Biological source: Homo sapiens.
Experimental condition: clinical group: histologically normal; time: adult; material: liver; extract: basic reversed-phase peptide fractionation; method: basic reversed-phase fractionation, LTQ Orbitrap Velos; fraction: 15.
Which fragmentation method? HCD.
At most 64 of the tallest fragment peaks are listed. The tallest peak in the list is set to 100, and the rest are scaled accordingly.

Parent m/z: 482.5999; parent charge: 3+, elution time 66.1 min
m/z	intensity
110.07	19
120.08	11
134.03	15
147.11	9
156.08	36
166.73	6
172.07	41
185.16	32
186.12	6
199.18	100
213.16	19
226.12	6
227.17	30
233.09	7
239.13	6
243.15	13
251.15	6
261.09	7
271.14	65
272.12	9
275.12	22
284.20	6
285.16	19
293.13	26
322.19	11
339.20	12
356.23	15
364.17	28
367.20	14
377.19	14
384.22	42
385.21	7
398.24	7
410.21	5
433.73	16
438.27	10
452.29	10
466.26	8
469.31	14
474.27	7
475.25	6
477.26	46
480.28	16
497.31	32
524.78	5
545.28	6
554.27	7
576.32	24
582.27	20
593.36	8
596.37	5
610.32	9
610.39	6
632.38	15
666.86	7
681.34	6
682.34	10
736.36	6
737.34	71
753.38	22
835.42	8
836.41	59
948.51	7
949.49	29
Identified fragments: 156.08 -> y1; 293.13 -> y2; 364.17 -> y3; 477.26 -> y4; 239.13 -> y4 2+; 576.32 -> y5; 736.36 -> y6; 835.42 -> y7; 948.51 -> y8; 610.32 -> y11 2+; 666.86 -> y12 2+; 227.17 -> b2; 284.20 -> b3; 275.12 -> y2-H2O; 480.28 -> b5-H2O; 593.36 -> b6-H2O; 199.18 -> a2; 272.12 -> GN[Deamidated]V internal; 322.19 -> LAH internal; 385.21 -> LGN[Deamidated]V internal; 110.07 -> immonium H
ID: LLGN[Deamidated]VLVC[Carbamidomethyl]VLAHH (95%)
Elemental formula: C65H108N18O17S
Theoretical neutral mass: 1444.7861 Da
Mass error: -5.7 ppm
Share of listed intensity explained: 37%
From protein: Hemoglobin subunit beta (HBB, P68871)
Location: 106-118
Measured neutral mass: 1444.778 Da
Order taken from the database: N4-V5